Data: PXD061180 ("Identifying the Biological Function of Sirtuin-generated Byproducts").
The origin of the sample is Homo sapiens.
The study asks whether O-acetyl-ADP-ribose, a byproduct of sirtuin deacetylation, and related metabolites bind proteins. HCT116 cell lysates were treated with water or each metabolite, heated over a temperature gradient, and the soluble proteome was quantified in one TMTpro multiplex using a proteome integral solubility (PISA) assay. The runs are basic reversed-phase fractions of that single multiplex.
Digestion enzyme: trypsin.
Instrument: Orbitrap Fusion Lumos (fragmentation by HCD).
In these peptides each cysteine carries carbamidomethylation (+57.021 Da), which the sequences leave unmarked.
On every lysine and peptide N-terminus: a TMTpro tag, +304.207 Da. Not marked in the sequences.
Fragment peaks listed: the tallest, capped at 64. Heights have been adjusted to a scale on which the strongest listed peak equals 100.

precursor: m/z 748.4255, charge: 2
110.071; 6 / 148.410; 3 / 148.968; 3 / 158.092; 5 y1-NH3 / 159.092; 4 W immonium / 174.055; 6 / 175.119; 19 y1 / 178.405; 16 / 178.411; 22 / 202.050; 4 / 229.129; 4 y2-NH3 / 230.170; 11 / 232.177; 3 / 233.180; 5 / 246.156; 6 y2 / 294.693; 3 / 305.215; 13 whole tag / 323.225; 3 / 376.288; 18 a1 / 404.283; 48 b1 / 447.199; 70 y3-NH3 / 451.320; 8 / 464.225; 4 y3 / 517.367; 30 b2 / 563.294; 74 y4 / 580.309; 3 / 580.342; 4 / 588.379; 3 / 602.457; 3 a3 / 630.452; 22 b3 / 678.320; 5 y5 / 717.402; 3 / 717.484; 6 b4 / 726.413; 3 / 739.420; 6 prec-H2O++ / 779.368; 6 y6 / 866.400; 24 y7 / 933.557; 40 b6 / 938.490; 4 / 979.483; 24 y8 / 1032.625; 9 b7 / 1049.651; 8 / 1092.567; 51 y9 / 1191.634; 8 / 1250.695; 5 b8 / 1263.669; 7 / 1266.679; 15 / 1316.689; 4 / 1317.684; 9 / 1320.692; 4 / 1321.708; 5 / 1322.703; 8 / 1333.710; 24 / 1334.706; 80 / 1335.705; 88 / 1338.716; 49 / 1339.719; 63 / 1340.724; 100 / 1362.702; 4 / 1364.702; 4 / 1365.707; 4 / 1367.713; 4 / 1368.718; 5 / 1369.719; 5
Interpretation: VLISTDVW[Dioxidation]AR [0.90]
Precursor mass error: -0.2 ppm | Share of listed intensity explained: 45% | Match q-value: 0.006 | Source protein: Eukaryotic initiation factor 4A-III (EIF4A3, P38919) | Organism: Homo sapiens | Observed mass: 1494.836 Da